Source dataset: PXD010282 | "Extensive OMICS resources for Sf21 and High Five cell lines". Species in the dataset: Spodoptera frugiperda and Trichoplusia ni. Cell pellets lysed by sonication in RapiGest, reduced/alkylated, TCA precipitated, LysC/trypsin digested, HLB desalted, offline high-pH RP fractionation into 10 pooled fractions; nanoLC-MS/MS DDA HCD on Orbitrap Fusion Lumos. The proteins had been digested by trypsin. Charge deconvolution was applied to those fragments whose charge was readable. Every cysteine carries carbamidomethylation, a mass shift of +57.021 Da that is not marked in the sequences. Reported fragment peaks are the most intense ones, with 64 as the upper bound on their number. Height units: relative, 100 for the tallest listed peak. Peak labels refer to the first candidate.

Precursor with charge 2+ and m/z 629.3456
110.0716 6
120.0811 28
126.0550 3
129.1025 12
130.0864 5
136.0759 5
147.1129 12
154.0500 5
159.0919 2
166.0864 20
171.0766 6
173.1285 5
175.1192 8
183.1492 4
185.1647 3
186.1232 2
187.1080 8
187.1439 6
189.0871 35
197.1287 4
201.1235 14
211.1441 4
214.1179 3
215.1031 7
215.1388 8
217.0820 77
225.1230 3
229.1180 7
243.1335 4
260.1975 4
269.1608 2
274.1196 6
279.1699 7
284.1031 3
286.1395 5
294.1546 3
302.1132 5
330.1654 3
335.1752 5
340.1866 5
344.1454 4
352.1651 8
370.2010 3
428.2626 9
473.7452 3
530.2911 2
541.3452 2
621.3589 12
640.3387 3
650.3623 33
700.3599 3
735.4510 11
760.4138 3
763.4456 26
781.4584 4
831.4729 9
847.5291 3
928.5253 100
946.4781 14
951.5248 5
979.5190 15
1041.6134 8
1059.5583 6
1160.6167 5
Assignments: y1 at 166.0864; y2 at 279.1699; y7 at 831.4729; y8 at 928.5253; y9 at 1041.6134; b2 at 217.0820; b3 at 330.1654; b6 at 640.3387; b9 at 979.5190; a2 at 189.0871; a9 at 951.5248; int(LP-CO) at 183.1492; int(LP) at 211.1441; int(EL-CO) at 215.1388; int(EL-H2O) at 225.1230; int(EL) at 243.1335; int(ELP) at 340.1866; int(PGRPLE) at 650.3623; imm. F at 120.0811
Interpretation: SELPGRPLELF [99%]
Mods: none
Elemental formula: C58H92N14O17
Theoretical neutral mass: 1256.6765 Da
Share of listed intensity explained: 57%
Cleavages seen: 6 of 10
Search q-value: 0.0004
Source protein: small monomeric GTPase (LOC118268202, A0A2H1WAN2)
Species: Spodoptera frugiperda
Termini: one end was not made by the enzyme
Residues whose order the peaks leave open: S1-E2, G5-R6, P7-E9